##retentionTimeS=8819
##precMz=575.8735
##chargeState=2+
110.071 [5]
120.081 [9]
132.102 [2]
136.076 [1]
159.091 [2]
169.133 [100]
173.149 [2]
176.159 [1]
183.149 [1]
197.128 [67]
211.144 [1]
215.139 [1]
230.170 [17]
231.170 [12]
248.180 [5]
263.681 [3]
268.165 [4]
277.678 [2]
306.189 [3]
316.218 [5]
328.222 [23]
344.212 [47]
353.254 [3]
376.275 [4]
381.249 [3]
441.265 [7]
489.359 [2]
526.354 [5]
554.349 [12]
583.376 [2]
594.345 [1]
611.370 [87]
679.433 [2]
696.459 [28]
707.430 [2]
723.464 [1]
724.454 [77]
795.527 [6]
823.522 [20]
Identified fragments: 132.102 y1, 231.170 y2, 328.222 y3, 344.212 b1, 441.265 b2, 554.349 b3, 611.370 b4, 724.454 b5, 823.522 b6, 594.345 b4-NH3, 707.430 b5-NH3, 316.218 a1, 526.354 a3, 583.376 a4, 696.459 a5, 795.527 a6, 169.133 int VP-CO, 183.149 int PL-CO, 197.128 int VP, 211.144 int PL, 268.165 int PLG, 381.249 int PLGL, 230.170 tag ion
Possible peptides: {"(+229.16)-NPLGLVPVL": "near certain, 99%"}
Modified residues: a TMT 6/10/11-plex tag on the N-terminus
Chemical formula: C52[13C]4H96N11[15N]O13
Precursor mass error: +0.0 ppm
Intensity explained: 92%
Cleavages seen: 8 of 8
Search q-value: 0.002
Source protein: Glutathione S-transferase omega-1 (Gsto1, O09131)
Position in protein: 67-75
Species: Mus musculus
Termini: one end was not made by the enzyme

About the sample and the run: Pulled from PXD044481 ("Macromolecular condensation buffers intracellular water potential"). The biological material was derived from Mus musculus. Proteolysis: trypsin. Spectra were acquired by HCD fragmentation; the instrument was Q Exactive.